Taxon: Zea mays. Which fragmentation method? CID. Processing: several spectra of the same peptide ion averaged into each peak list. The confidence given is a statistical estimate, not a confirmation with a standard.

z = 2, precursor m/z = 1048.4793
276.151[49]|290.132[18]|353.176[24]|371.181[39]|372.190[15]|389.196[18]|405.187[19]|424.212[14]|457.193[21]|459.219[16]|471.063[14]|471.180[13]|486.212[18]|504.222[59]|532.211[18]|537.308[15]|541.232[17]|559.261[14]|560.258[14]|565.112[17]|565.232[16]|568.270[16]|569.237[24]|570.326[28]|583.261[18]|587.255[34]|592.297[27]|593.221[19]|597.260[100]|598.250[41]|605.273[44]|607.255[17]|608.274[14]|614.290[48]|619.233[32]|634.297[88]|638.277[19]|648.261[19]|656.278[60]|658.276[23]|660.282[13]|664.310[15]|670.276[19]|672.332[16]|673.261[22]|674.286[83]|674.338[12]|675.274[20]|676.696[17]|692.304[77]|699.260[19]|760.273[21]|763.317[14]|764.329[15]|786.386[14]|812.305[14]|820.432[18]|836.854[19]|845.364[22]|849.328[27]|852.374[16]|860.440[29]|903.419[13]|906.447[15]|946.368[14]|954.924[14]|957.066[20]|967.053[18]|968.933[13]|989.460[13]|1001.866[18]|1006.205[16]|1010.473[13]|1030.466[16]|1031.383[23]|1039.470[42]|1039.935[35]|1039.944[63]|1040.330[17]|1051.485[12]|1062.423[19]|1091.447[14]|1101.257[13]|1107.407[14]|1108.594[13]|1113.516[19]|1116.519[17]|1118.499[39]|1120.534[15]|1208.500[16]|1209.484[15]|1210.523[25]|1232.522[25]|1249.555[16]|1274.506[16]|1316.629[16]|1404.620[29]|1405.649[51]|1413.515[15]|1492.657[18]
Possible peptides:
1. STTVDTSPVTEQSETQEEK | very strong, 99%
Modifications: none
Molecular formula: C84H138N22O40
Theoretical neutral mass: 2094.9441 Da
Bond coverage: 12 of 18
Order taken from the database: S1-T3, P8-V9, Q12-S13, T15-Q16, E18-K19
Peak annotations: 276.15 (y2); 405.19 (y3); 634.30 (y5); 763.32 (y6); 1208.50 (y10); 1404.62 (y12); 290.13 (b3); 389.20 (b4); 504.22 (b5); 605.27 (b6); 692.30 (b7); 989.46 (b10); 1118.50 (b11); 845.36 (y15-H2O++); 371.18 (b4-H2O); 486.21 (b5-H2O); 587.26 (b6-H2O); 674.29 (b7-H2O); 664.31 (a7); 1039.47 (precursor-H2O++); 1039.94 (precursor-NH3++); 372.19 (b4-H2O M+1); 1209.48 (y10 M+1)